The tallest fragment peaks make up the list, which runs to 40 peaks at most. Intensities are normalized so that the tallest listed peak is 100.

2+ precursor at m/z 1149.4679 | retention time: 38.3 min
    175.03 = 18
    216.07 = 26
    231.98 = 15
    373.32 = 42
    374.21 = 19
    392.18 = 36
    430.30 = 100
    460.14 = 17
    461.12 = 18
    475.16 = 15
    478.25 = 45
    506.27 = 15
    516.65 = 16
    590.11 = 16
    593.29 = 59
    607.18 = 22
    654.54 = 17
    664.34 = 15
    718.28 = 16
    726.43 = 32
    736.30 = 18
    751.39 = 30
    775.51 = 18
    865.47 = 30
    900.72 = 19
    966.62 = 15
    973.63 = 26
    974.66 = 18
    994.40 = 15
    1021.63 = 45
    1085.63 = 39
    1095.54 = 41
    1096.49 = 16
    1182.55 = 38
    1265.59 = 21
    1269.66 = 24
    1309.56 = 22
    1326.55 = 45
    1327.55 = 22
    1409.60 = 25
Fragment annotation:
175.03	y1
373.32	y3
430.30	y4
593.29	y5
664.34	y6
751.39	y7
865.47	y8
994.40	y9
1095.54	y10
1182.55	y11
1269.66	y12
1326.55	y13
216.07	b2
478.25	b4
607.18	b5
1309.56	y13-NH3
460.14	b4-H2O
461.12	b4-NH3
590.11	b5-NH3
736.30	b6-H2O
1096.49	y10 M+1
1327.55	y13 M+1
Plausible peptides:
#1 TNM(+15.99)DEFAM(+15.99)GSSTENSAYGPTR	high
Mods: oxidation on M3 and oxidation on M8 | Molecular formula: C92H140N26O39S2 | Calculated mass: 2296.9212 Da | Precursor error: +0.0 ppm | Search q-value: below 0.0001 | Measured neutral mass: 2296.921 Da | Residues whose order the peaks leave open: T1-N2, M3-D4, F6-M8, P19-T20

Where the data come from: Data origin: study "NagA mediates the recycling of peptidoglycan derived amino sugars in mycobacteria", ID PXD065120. Derived from Mycolicibacterium smegmatis. Recorded for this sample: material: whole cells; medium: Middlebrook 7H9; time: mid-exponential phase (OD600 0.8); genotype: nagA deletion mutant. The peptides result from digestion with trypsin. Mass spectrometer: Orbitrap Fusion. Fragment tolerance: 0.5 m/z.